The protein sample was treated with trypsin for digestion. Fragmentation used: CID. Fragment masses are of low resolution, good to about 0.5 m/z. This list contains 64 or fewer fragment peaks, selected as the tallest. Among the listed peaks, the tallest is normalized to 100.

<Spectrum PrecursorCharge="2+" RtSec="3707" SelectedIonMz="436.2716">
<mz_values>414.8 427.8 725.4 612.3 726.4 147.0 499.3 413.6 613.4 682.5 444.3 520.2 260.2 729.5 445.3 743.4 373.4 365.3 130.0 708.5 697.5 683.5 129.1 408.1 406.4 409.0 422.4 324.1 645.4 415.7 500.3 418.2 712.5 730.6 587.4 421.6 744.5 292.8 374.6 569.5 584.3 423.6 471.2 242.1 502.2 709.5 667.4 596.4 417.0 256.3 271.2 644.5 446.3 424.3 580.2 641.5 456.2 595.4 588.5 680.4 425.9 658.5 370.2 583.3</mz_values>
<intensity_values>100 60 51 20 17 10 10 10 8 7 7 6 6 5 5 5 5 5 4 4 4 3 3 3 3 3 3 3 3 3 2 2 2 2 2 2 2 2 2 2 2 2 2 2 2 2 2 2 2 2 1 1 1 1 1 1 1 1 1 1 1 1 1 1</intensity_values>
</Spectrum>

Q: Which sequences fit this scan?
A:
1. (carb)-VARELLK	85%
2. another sequence or form	15%

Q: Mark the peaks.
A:
ion	m/z
b6	725.4
b5	612.3
b6 iso1	726.4
y1	147.0
b4	499.3
b5 iso1	613.4
y2	260.2
y6	729.5
y3	373.4
y6++	365.3
y1-NH3	130.0
b6-NH3	708.5
y1-H2O	129.1
b4 iso1	500.3
y6-NH3	712.5
y6 iso1	730.6
b6-NH3 iso1	709.5